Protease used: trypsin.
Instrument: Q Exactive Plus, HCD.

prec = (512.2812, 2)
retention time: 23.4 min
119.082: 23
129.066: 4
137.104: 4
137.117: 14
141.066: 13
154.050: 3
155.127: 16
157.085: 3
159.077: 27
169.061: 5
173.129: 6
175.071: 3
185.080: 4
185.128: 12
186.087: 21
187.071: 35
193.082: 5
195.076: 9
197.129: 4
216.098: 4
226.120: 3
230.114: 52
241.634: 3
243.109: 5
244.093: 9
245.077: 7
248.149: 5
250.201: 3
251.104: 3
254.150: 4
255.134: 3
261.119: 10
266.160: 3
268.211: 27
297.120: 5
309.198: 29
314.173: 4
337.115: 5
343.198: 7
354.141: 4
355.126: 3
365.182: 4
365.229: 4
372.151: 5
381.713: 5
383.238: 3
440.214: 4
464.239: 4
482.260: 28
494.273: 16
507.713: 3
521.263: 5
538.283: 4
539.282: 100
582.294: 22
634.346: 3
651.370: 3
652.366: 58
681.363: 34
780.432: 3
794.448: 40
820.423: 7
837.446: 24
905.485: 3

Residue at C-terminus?
R, arginine.

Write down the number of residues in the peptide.
9 amino acid residues.

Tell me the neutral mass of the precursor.
The m/z less the proton mass (1.00728), all multiplied by 2, is 1022.548 Da.

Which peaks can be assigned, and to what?
b2 230.114, y7 794.448, y6 681.363, y2 309.198, y5 582.294, b3 343.198, y8-NH3 905.485

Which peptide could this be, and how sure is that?
- TQIVSADQR[Label:13C(6)] | 98%

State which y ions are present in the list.
y2, y5, y6 and y7.

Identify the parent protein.
Unconventional myosin-Vb (MYO5B, Q9ULV0), residues 1266 to 1274.

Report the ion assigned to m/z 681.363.
Ion y6 is the peak at m/z 681.363: the last 6 residues (VSADQR), charge 1+.